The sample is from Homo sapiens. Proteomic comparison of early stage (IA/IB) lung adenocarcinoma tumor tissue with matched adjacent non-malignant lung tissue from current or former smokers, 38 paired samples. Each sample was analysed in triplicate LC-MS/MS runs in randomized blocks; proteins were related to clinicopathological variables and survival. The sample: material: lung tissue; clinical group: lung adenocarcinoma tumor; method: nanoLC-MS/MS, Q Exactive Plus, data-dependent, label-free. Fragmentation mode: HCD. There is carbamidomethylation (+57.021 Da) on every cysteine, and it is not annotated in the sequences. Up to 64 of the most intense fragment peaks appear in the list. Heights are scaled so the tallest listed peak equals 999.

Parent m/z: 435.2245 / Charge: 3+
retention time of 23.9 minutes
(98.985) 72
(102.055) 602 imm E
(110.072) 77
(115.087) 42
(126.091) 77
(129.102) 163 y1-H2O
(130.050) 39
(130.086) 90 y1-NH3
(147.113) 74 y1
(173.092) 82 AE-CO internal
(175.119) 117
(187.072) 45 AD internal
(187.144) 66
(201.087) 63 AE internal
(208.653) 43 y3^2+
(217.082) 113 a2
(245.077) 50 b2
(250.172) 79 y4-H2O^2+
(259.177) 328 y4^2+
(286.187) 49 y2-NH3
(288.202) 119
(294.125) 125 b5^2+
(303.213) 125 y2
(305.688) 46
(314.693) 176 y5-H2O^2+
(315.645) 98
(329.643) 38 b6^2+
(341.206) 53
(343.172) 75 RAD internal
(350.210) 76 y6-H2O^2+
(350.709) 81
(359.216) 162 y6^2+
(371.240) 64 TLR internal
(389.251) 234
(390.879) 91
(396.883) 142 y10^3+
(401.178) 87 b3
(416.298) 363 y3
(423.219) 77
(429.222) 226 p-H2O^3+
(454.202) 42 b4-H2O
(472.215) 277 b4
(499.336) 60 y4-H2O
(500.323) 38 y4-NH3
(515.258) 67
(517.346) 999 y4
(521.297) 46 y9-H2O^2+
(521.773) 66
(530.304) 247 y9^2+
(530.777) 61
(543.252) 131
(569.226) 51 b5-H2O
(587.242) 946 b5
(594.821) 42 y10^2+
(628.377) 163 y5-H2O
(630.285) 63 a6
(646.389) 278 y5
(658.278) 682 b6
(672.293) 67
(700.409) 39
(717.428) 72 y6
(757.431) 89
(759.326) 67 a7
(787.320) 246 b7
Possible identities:
- DERADAETLRK: 99%
Formula: C52H90N18O21 | Precursor mass error: -0.9 ppm | Explained intensity: 81% | Cleavages seen: 10 of 10 | Order taken from the database: none